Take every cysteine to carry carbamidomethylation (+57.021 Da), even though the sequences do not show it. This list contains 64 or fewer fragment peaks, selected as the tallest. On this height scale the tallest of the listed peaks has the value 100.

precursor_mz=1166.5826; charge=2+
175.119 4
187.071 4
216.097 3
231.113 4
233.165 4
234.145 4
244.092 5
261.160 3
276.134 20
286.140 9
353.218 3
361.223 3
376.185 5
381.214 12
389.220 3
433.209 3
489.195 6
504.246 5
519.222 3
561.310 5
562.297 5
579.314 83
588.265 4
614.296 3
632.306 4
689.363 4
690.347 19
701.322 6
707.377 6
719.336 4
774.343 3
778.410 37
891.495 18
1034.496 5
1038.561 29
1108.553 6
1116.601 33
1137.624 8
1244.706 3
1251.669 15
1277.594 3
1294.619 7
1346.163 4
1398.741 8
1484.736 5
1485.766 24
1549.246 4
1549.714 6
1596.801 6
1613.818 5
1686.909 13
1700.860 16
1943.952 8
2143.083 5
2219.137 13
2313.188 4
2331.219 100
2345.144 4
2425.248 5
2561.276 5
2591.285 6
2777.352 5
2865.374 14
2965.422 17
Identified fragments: {"y5": 579.314, "y7": 778.410, "y9": 1038.561, "y13": 1485.766, "b3": 276.134, "y6-NH3": 690.347, "y8": 891.495, "y15": 1700.860, "y11": 1251.669, "y3": 381.214, "y10": 1137.624, "y17": 1943.952, "y12": 1398.741, "b12": 1294.619, "y6": 707.377, "b7-H2O": 701.322, "y14-NH3": 1596.801, "int. FID": 376.185, "y5-H2O": 561.310, "b5": 504.246, "y14": 1613.818, "int. DQ": 244.092, "b6": 632.306, "y2": 234.145, "y6-H2O": 689.363, "int. FI-CO": 233.165, "b7": 719.336, "int. PTFS": 433.209, "a4": 361.223, "int. FI": 261.160, "b6-H2O": 614.296, "b4": 389.220, "b12-NH3": 1277.594, "int. QS": 216.097}
Peptide candidates:
1. GAFIDQSQSFNVFIAQPTFSK (high)
Chemical formula: C108H158N26O32
Calculated monoisotopic mass: 2331.1535 Da
Explained intensity: 56%
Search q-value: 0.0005
Protein: Ribonucleoside-diphosphate reductase (NEMVEDRAFT_v1g158066, A7RFW8)
Neutral mass: 2331.151 Da
Order taken from the database: G1-F3, P17-T18, S20-K21

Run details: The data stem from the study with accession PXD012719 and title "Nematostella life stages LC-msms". Sampled organism(s): Nematostella vectensis. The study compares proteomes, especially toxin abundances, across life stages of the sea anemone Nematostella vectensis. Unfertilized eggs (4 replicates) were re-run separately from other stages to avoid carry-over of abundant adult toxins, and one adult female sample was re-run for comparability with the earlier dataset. Peptides were produced with trypsin as the protease. MS used: Q Exactive. Note that fragments of known charge are reported as if singly charged.